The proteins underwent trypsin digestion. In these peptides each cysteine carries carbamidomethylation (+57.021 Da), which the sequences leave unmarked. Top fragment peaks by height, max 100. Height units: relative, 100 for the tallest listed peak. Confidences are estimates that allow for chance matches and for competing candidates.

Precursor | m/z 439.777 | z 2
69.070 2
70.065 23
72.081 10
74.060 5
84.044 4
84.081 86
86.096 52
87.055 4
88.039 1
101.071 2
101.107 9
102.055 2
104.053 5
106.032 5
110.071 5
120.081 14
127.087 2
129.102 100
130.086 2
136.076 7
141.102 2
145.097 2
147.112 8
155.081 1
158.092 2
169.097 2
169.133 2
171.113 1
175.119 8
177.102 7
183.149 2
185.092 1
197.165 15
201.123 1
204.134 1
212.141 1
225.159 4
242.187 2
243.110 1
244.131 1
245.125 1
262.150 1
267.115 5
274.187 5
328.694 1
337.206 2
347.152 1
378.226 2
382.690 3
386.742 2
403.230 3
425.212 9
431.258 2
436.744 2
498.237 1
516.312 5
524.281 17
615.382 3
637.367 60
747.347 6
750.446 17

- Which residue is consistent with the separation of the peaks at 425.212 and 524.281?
  The gap equals 99.069 and corresponds to valine (V), which has a residue mass of 99.068.

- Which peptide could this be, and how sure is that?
  KIIVYSR [confident]

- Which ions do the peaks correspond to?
  m/z 72.08: Imm-V
m/z 84.08: Imm-K-17
m/z 86.10: Imm-L/I
m/z 101.11: a1
m/z 136.08: Imm-Y
m/z 158.09: y1-17
m/z 175.12: y1
m/z 225.16: b2-17
m/z 242.19: b2
m/z 245.13: y2-17
m/z 262.15: y2
m/z 425.21: y3
m/z 431.26: precursor-17^2
m/z 524.28: y4
m/z 637.37: y5
m/z 750.45: y6